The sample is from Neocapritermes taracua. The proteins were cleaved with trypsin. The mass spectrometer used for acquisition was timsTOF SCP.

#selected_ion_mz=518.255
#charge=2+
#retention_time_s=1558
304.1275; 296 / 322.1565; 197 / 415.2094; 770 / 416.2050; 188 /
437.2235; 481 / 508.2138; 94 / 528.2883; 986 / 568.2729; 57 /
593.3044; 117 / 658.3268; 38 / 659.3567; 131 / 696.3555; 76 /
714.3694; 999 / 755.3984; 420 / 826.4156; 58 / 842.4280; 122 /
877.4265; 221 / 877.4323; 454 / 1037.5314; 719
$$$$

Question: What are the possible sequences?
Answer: GTYWIHMK - 99%

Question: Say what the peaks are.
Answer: 304.1275 b3-18, 415.2094 y3, 437.2235 int(WIH), 508.2138 b4, 528.2883 y4, 714.3694 y5, 877.4323 y6

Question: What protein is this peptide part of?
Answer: Laccase BP76 (A0A0S3AND7), residues 343 to 350.

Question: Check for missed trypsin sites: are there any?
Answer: Zero missed sites.